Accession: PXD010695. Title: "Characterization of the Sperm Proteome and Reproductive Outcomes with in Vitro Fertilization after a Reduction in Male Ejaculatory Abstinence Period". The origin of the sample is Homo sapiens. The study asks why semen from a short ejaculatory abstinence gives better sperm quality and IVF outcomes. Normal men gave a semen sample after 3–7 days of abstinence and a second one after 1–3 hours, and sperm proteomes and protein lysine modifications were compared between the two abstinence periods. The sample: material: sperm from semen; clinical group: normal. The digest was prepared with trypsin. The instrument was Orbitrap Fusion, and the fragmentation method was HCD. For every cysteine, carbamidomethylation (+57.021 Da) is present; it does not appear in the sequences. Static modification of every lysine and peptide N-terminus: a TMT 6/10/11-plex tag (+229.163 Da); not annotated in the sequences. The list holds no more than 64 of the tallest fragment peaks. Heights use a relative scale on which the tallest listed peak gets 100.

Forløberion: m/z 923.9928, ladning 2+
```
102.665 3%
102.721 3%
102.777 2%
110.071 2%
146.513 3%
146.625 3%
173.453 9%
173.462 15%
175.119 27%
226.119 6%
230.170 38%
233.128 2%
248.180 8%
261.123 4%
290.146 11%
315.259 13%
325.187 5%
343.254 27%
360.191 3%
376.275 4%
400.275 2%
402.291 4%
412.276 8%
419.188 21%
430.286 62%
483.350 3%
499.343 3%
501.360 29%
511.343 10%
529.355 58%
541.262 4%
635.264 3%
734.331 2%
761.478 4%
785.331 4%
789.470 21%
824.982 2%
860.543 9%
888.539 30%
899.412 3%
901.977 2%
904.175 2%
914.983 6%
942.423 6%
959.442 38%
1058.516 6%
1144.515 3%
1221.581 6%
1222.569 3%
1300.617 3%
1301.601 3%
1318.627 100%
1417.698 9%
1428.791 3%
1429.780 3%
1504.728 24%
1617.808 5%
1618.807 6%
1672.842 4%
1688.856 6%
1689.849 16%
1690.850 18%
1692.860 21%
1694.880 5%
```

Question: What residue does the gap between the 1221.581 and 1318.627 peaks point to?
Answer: The step is 97.046; proline (P) has residue mass 97.053 and matches it.

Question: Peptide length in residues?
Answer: Peptide length = 14 residues.

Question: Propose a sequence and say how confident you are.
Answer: LSVPYVPQVTDEDR (very high, 99%)

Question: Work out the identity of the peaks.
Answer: 175.119: y1+, 226.119: internal PQ, 230.170: cleaved tag, 233.128: internal PY-CO, 261.123: internal PY, 290.146: y2+, 315.259: a1+, 325.187: internal VPQ, 343.254: b1+, 360.191: internal VPY, 402.291: a2+, 412.276: b2-H2O+, 419.188: y3+, 430.286: b2+, 501.360: a3+, 511.343: b3-H2O+, 529.355: b3+, 541.262: internal PQVTD, 635.264: y5+, 734.331: y6+, 761.478: a5+, 789.470: b5+, 860.543: a6+, 888.539: b6+, 914.983: p-H2O++, 942.423: y8-NH3+, 959.442: y8+, 1058.516: y9+, 1221.581: y10+, 1300.617: y11-H2O+, 1301.601: y11-NH3+, 1318.627: y11+, 1417.698: y12+, 1428.791: b11+, 1504.728: y13+

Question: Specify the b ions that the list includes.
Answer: b1, b2, b3, b5, b6 and b11.

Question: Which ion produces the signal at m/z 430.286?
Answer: The peak at m/z 430.286 is assigned to b2+, which represents the first 2 residues (LS), charge 1+.